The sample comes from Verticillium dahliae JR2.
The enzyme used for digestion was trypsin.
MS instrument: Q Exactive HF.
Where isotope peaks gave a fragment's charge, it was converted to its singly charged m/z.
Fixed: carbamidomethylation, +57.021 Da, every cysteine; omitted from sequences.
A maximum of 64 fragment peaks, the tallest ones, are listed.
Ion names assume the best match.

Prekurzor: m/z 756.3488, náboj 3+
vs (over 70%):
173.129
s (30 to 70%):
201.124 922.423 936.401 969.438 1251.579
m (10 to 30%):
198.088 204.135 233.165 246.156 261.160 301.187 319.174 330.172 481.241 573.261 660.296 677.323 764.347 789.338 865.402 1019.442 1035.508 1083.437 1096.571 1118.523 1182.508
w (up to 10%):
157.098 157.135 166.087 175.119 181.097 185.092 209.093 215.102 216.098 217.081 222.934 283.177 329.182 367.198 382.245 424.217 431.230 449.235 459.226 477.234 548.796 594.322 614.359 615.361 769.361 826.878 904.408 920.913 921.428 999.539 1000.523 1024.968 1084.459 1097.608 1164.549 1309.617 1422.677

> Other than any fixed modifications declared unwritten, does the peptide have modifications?
No, nothing to report.

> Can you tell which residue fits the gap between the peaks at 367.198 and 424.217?
The match is glycine (G): gap 57.019, residue mass 57.021.

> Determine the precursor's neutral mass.
Evaluating 3 × (m/z − 1.00728) gives 2266.025 Da.

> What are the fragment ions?
204.135  y2
367.198  y3
424.217  y4
481.241  y5
594.322  y6
1309.617  y12
1422.677  y13
769.361  y14^2
826.878  y15^2
920.913  y17^2
969.438  y18^2
201.124  b2
330.172  b3
922.423  b17^2
1024.968  y19-H2O^2
173.129  a2

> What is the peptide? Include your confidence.
SIEPSTDDLDEERGEIGGYGK
Match probability: 99%
Alternatives: n/a

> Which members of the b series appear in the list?
b2, b3 and b17.

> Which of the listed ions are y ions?
y2, y3, y4, y5, y6, y12, y13, y14, y15, y17 and y18.